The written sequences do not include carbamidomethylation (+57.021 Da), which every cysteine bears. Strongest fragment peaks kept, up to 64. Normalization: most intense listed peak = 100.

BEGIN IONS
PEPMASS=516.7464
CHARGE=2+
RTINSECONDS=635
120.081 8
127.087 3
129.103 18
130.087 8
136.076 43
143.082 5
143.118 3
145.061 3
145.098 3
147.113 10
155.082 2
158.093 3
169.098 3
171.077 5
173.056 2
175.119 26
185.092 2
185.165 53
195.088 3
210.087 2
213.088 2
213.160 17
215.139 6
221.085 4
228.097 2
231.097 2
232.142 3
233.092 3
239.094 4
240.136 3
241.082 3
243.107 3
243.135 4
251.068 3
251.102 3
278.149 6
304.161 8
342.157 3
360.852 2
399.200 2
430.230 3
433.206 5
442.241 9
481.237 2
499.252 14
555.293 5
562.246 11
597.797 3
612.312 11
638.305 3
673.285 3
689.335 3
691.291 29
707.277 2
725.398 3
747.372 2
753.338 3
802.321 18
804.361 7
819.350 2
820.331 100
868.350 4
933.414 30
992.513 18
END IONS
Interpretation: VLEEEEQ[Deamidated]R (prob. 99%)
Monoisotopic mass: 1031.4771 Da
Error: +1.1 ppm
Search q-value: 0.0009
From protein: Caldesmon (CALD1, Q05682)
Organism: Homo sapiens
Assigned peaks: 175.119 [y1 +R] | 304.161 [y2 +Q[Deamidated]] | 433.206 [y3 +E] | 562.246 [y4 +E] | 691.291 [y5 +E] | 820.331 [y6 +E] | 933.414 [y7 +L] | 213.160 [b2 +VL] | 158.093 [y1-17] | 673.285 [y5-18] | 802.321 [y6-18] | 185.165 [a2] | 215.139 [int LE-28] | 243.135 [int LE]

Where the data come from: Origin (species): Homo sapiens. Peptides were generated by digestion with trypsin.